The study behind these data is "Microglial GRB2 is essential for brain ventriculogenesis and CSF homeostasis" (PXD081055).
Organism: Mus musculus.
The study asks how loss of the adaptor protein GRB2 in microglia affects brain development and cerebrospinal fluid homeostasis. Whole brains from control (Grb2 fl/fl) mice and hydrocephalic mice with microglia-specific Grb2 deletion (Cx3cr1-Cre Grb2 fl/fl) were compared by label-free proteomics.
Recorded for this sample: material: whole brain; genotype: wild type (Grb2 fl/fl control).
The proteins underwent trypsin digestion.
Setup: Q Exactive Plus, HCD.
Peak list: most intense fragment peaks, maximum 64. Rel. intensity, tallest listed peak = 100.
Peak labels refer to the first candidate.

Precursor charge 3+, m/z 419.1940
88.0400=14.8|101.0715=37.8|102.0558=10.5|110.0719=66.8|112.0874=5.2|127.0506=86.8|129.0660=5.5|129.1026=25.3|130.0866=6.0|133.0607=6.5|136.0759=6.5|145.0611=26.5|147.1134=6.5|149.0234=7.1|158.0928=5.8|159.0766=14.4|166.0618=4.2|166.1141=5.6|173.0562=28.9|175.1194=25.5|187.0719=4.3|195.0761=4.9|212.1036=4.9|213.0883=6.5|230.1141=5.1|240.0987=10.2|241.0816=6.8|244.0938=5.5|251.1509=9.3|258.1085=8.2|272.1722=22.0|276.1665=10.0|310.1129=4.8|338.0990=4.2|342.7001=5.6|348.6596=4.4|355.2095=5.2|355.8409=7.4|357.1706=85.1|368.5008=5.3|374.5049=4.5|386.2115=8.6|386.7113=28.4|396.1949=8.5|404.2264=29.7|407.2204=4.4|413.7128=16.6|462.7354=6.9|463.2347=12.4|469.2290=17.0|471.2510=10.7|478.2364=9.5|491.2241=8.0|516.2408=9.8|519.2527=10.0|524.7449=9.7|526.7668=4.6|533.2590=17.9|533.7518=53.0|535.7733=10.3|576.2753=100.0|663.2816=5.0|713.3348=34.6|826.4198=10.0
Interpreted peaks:
y1	175.1194
y2	276.1665
y3	404.2264
y4	519.2527
y5	576.2753
y6	713.3348
y6 2+	357.1706
y7	826.4198
y7 2+	413.7128
y8 2+	478.2364
b2	173.0562
y1-NH3	158.0928
y3-H2O	386.2115
y6-NH3 2+	348.6596
y8-H2O 2+	469.2290
y9-H2O 2+	533.2590
y9-NH3 2+	533.7518
b6-NH3	663.2816
a2	145.0611
internal QT-H2O	212.1036
internal QT	230.1141
internal QE-H2O	240.0987
internal DQ	244.0938
internal LH	251.1509
internal QE	258.1085
internal HGD	310.1129
D immonium	88.0400
Q immonium	101.0715
E immonium	102.0558
H immonium	110.0719
R-NH3 immonium	112.0874
Putative peptide: GDQELHGDQTR [99%]
Modifications: none
Precursor mass error: +1.0 ppm
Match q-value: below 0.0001
Protein's organism: Mus musculus
Neutral mass: 1254.560 Da